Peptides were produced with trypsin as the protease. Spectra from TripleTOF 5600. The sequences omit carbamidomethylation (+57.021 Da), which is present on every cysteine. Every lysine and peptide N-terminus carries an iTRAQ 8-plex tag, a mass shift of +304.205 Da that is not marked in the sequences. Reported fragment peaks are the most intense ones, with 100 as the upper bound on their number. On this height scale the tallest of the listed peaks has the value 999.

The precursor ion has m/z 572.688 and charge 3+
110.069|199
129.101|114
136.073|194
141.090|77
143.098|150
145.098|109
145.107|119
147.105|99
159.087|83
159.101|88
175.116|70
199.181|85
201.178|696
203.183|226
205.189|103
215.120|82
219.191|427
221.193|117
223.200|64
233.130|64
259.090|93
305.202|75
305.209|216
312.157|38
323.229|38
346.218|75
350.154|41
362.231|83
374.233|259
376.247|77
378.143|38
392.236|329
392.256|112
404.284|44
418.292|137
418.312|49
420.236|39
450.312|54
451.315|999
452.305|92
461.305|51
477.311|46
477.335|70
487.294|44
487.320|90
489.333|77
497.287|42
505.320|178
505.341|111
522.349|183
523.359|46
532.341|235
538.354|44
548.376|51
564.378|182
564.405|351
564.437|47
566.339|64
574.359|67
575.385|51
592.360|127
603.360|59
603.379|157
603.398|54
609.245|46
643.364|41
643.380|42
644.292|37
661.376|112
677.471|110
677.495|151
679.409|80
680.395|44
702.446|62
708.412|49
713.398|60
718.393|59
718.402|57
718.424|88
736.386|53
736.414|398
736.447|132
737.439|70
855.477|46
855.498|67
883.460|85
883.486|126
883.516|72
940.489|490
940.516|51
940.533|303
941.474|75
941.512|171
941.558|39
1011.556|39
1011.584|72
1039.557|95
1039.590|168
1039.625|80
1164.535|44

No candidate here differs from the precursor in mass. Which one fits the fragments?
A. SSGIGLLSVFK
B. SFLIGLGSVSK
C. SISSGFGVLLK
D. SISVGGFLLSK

C

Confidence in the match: almost certain
Fragment ions:
ion	m/z
y1+	451.315
y2+	564.405
y3+	677.495
b2+	505.320
b3+	592.360
b5+	736.414
b6+	883.486
b7+	940.516
b8+	1039.557
b2-H2O+	487.320
b3-H2O+	574.359
b4-H2O+	661.376
b5-H2O+	718.402
a2+	477.335
a8+	1011.584